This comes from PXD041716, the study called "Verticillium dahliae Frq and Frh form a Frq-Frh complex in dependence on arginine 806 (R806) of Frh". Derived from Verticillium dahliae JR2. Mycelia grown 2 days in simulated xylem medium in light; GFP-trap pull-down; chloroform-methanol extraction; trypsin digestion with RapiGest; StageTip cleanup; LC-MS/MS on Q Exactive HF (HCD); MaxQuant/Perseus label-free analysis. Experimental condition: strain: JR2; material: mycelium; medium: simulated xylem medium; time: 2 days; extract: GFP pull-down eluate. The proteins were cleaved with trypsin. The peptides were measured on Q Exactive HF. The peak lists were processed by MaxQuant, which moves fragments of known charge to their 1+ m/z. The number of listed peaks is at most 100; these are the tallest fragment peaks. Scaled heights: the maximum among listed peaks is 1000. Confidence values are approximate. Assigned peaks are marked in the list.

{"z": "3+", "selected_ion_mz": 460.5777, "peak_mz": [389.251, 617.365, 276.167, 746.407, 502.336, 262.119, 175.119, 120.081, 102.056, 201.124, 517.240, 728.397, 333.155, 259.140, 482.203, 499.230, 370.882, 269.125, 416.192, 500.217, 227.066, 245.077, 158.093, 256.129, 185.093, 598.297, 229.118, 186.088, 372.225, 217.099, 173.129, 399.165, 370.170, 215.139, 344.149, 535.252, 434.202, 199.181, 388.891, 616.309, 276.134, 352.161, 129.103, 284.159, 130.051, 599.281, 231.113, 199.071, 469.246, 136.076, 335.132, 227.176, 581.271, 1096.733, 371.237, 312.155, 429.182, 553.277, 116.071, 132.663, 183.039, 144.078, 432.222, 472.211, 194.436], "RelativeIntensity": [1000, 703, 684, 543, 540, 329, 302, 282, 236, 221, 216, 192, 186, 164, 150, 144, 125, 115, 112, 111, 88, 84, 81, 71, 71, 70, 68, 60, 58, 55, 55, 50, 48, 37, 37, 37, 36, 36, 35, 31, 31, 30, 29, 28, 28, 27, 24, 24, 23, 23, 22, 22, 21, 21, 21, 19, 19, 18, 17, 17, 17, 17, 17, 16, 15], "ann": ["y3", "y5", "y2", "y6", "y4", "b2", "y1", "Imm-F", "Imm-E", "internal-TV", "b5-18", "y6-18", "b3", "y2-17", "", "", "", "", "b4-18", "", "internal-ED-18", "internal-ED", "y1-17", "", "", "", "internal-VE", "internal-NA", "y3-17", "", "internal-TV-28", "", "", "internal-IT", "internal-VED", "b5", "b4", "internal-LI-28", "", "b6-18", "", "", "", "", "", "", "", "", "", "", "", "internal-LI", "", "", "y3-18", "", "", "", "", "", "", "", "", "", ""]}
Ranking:
1. FNATTVEDLITR (99%)
Elemental formula: C60H98N16O21; Matched intensity: 81%; Bond coverage: 10 of 11; Organism: Verticillium dahliae; Specificity: one end was not made by the enzyme